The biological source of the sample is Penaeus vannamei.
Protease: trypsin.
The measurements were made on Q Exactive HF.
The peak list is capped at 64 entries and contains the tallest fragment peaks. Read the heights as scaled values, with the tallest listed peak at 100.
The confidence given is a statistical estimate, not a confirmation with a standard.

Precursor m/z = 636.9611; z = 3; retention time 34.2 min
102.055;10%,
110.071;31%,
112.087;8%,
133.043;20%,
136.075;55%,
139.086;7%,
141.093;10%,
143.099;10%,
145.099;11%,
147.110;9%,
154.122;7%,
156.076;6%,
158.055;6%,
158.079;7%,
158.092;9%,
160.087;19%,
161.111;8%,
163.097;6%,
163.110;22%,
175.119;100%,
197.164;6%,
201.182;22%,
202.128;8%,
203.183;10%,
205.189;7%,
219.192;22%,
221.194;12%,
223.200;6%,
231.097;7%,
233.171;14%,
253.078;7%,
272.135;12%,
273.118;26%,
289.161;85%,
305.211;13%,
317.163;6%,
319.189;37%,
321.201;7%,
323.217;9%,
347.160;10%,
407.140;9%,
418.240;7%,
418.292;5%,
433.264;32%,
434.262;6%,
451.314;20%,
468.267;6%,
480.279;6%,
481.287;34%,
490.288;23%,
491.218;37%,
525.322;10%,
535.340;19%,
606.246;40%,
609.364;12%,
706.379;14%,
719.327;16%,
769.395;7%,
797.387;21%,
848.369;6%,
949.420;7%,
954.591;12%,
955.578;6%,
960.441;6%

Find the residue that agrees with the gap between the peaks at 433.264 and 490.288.
Gap: 57.024 | Match: glycine (G) | Residue mass: 57.021

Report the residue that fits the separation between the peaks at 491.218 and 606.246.
The interval measures 115.028 and matches asparagine (N) with deamidation, residue mass 115.027.

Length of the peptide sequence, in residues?
The peptide has 13 residues.

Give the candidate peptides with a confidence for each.
(+304.21)-QGFC(+57.02)YTEIN(+0.98)SN(+0.98)NR
P(correct): 0.95

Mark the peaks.
y1 175.119
y2 289.161
y4 491.218
y5 606.246
y6 719.327
y7 848.369
y8 949.420
b1 433.264
b2 490.288
b4 797.387
b5 960.441
y1-17 158.092
y2-17 272.135
a3 609.364
a4 769.395
int TE 231.097
imm E 102.055
imm R-17 112.087
imm C(cam) 133.043
imm Y 136.075
whole tag 305.211

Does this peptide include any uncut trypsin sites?
It has none.

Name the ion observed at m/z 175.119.
The m/z 175.119 peak is y1, meaning the last residue (R), charge 1+.

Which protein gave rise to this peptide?
Putative fibrillin-2-like (C7M84_002386, A0A3R7PW33), residues 314 to 326.

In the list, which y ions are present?
y1, y2, y4, y5, y6, y7 and y8.